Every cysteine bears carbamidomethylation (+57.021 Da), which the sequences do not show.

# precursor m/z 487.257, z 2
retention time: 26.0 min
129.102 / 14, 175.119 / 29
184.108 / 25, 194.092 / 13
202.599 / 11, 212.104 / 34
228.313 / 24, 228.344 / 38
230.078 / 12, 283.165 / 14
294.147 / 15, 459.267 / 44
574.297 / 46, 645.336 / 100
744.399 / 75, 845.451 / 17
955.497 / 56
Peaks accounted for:
175.119 y1
212.104 b2-H2O
230.078 int(DN)
459.267 y4
574.297 y5
645.336 y6
744.399 y7
845.451 y8
Match: QTVADNVAR (confident)
Modifications: none
Elemental formula: C39H68N14O15
Monoisotopic mass: 972.4989 Da
Share of listed intensity explained: 63%
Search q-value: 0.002
Protein match: Multifunctional fusion protein (msrAB, A0AAX2IZY8)
Location: 36-44
Organism: Kingella kingae
Observed mass: 972.499 Da
Order not shown by the fragments: N6-A8

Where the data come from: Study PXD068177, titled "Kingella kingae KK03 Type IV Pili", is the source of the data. Species of origin: Kingella kingae PYKK081. Sample conditions: strain: KK03; genotype: wild type; material: purified type IV pili; medium: chocolate agar. The protein sample was treated with trypsin for digestion. Spectrometer: Orbitrap Exploris 480.